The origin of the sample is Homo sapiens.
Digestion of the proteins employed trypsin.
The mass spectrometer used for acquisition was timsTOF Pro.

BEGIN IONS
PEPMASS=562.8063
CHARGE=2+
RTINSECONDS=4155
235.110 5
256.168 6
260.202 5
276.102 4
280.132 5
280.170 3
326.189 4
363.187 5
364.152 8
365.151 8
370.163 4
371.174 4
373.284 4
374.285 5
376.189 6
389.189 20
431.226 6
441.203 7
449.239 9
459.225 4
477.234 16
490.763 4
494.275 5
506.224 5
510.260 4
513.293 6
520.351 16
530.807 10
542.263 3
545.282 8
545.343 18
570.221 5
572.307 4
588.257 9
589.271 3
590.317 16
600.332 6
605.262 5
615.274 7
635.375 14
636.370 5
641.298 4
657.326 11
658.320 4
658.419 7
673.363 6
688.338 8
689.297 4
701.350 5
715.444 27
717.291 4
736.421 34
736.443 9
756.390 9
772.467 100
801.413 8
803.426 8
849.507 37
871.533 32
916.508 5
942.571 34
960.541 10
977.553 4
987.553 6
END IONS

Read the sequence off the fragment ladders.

The uncharged mass of the precursor at m/z 562.8063 (2+) is 1123.598 Da.

y series, reading in from the C-terminus, initial value water plus a proton (19.018):
y2 260.202: +241.184 = possibly K + L/I (order not shown)
y3 373.284: +113.082 = L/I
y4 520.351: +147.067 = F
y5 635.375: +115.024 = D
y6 736.421: +101.046 = T
y7 849.507: +113.086 = L/I
y8 977.553: +128.046 = Q
Delta (MH+ - last y): 147.05 = M(+15.99)

The b-ion series, read from the N-terminus, with a start of 1.007 (one proton):
b2 276.102: +275.095 = possibly C(+71.04) + T, or M(+15.99) + Q (order not shown)
b3 389.189: +113.087 = L/I
b5 605.262: +216.073 = possibly D + T, or E + S (order not shown)

These singly charged ions give only part of the sequence: M[Oxidation]QLTDFL[241.184]. Read L as L or I.

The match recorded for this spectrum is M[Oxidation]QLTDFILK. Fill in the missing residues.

LK accounts for the 241.184 gap (calc. 241.179).
The peptide's calculated mass is 1123.595 Da.

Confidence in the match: high, 99%
Annotation: 849.507 y7; 736.421 y6; 389.189 b3; 520.351 y4; 477.234 int(LTDF); 635.375 y5; 960.541 y8-NH3; 530.807 prec-CH4SO^2; 364.152 int(TDF); 801.413 b7-CH4SO; 376.189 int(DFI); 260.202 y2; 605.262 b5; 373.284 y3; 276.102 b2; 977.553 y8; 371.174 b3-H2O